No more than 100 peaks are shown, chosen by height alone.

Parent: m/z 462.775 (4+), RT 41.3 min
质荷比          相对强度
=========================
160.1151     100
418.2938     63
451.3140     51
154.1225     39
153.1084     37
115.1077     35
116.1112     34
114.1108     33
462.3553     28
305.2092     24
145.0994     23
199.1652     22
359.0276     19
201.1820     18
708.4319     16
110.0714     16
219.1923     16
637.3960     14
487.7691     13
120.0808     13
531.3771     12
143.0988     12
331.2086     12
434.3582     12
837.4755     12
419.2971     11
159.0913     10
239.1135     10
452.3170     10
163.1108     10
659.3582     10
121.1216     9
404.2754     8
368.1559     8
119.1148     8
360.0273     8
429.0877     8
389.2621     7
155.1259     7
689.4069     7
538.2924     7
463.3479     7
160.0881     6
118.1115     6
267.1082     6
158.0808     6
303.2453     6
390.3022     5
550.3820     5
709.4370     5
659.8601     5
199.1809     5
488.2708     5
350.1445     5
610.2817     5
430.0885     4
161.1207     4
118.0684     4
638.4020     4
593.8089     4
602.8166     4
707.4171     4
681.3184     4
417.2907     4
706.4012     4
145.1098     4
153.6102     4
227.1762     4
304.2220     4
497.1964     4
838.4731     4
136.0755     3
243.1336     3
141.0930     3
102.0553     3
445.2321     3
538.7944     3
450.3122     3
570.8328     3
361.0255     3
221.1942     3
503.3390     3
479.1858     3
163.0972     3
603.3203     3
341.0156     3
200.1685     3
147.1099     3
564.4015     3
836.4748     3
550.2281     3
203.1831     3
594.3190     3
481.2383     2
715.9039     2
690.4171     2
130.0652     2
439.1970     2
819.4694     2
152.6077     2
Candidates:
- [iTRAQ8plex]-IILETHEAWK[iTRAQ8plex]: 0.99
Mods: an iTRAQ 8-plex tag on the N-terminus and an iTRAQ 8-plex tag on K10
Molecular formula: C72[13C]14H138N20[15N]2O22
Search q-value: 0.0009
Measured neutral mass: 1847.071 Da
Peak identities: 102.06 -> imm E, 110.07 -> imm H, 114.11 -> reporter, 115.11 -> reporter, 116.11 -> reporter, 118.11 -> reporter, 119.11 -> reporter, 121.12 -> reporter, 159.09 -> imm W, 305.21 -> whole tag, 350.14 -> int(ETH-H2O), 368.16 -> int(ETH), 390.30 -> a1, 418.29 -> b1, 419.30 -> b1 isotope, 451.31 -> y1, 452.32 -> y1 isotope, 481.24 -> int(LETH), 487.77 -> y5^2, 488.27 -> y5^2 isotope, 497.20 -> int(ETHE), 531.38 -> b2, 538.29 -> y6^2, 538.79 -> y6^2 isotope, 570.83 -> b7^2, 593.81 -> y7-H2O^2, 602.82 -> y7^2, 603.32 -> y7^2 isotope, 637.40 -> y2, 638.40 -> y2 isotope, 659.36 -> y8^2, 659.86 -> y8^2 isotope, 708.43 -> y3, 709.44 -> y3 isotope, 715.90 -> y9^2, 819.47 -> y4-H2O, 837.48 -> y4, 838.47 -> y4 isotope

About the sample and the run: Biological source: Penaeus vannamei. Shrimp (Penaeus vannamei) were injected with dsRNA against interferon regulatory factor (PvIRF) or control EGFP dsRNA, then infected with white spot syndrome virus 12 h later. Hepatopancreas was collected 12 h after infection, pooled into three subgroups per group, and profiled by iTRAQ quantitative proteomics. Conditions of this sample: material: hepatopancreas; treatment: white spot syndrome virus infection; time: 12 h post infection. Proteolytic enzyme: trypsin. The instrument was Q Exactive HF.